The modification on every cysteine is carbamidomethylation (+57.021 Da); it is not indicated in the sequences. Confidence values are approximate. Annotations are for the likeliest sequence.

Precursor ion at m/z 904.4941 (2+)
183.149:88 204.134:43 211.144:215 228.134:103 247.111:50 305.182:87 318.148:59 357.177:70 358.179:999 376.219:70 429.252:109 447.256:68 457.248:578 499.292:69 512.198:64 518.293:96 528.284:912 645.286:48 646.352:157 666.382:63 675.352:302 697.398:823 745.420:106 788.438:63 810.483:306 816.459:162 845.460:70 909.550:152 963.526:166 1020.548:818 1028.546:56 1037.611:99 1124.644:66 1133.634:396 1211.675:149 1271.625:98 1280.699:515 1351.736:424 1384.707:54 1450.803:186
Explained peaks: y2 +GK 204.134, y3 +T 305.182, y4 +A 376.219, y5 +A 447.256, y6 +A 518.293, y7 +Q 646.352, y8 +V 745.420, y9 +A 816.459, y10 +F 963.526, y11 +G 1020.548, y12 +L 1133.634, y13 +F 1280.699, y14 +A 1351.736, y15 +V 1450.803, b2 +[Delta:H(2)C(2)]-LA 211.144, b3 +M[Oxidation] 358.179, b4 +V 457.248, b5 +A 528.284, b6 +F 675.352, b7 +L 788.438, b8 +G 845.460, a2 183.149, a4 429.252, int VQ 228.134, int M[Oxidation]V 247.111, int AM[Oxidation]V 318.148
ID: [Delta:H(2)C(2)]-LAM[Oxidation]VAFLGFAVQAAATGK
Probability correct: 90%
Calculated mass: 1806.9702 Da
Bond coverage: 15 of 17

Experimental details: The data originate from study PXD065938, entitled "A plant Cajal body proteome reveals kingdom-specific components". Material from Nicotiana benthamiana was analysed. Experimental condition: material: leaf nuclear fractions and isolated Cajal bodies; extract: fluorescence-activated sorted nuclei and particles, crosslink reversed; method: label-free, Orbitrap Exploris 480, top20 HCD; pooled peak list. Digest: trypsin. Peaks come from MaxQuant's processed lists, in which most multiply charged fragments are given as 1+.